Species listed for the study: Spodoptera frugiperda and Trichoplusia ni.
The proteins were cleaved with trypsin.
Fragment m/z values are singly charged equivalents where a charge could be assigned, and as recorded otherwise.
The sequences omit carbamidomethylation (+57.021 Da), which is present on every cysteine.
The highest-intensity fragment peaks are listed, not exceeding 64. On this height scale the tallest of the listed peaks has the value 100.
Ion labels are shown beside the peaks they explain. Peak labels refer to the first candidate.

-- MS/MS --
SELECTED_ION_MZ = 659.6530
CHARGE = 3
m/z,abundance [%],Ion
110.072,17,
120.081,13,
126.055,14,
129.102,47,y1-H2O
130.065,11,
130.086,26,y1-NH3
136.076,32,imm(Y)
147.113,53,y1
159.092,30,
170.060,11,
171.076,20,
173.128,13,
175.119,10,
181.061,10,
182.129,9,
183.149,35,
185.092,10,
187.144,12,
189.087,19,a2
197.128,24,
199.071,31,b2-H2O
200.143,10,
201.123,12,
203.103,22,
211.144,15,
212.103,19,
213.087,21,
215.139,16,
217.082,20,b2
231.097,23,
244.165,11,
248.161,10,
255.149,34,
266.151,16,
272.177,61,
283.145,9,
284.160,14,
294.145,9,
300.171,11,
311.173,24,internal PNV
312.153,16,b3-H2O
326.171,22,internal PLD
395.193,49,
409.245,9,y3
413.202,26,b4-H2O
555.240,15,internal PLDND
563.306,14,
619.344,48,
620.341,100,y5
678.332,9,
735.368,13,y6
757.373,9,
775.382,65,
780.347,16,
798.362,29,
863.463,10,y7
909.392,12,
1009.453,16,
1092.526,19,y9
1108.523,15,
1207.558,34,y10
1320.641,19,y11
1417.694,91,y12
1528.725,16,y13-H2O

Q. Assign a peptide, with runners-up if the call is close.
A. ESLTEPLDNDKDPNVYK 99%

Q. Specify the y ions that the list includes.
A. y1, y3, y5, y6, y7, y9, y10, y11 and y12.

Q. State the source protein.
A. LOW QUALITY PROTEIN: uncharacterized protein LOC126911843 (LOC126911843, A0A9R0F2H8, Spodoptera frugiperda), residues 1130 to 1146.